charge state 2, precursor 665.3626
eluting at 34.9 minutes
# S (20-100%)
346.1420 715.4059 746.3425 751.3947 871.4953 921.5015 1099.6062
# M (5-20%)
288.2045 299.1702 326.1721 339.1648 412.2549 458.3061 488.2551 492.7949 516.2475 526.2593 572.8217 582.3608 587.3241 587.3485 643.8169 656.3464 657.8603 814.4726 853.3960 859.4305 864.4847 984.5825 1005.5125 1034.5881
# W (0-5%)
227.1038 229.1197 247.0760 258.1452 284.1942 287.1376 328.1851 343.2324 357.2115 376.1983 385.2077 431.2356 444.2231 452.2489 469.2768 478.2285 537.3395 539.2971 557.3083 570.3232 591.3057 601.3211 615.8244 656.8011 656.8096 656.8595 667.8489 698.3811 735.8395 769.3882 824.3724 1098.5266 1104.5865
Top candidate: VMDLGVQEGIIR (prob. 90%); else VMDLGVQEGLLR (prob. 5%)
Leucine and isoleucine cannot be told apart here.
Modifications: none
Calculated mass: 1328.7122 Da
Explained intensity: 45%
Cleavages seen: 9 of 11
Neutral mass: 1328.711 Da
Assignments (best match): int(MD) at 247.0760, int(GII) at 284.1942, y2 at 288.2045, b3 at 346.1420, int(DLGV) at 385.2077, y4 at 458.3061, a5 at 488.2551, y9++ at 492.7949, b5 at 516.2475, y5-NH3 at 570.3232, y5 at 587.3485, y11++ at 615.8244, y6-NH3 at 698.3811, y6 at 715.4059, y7 at 814.4726, y8 at 871.4953, y9 at 984.5825, y10 at 1099.6062

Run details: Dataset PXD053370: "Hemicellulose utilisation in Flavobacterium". The biological source of the sample is Flavobacterium sp. F52. Conditions of this sample: material: whole cells; medium: minimal A medium with glucose. Peptides were produced with trypsin as the protease. Acquisition was done on Orbitrap Fusion.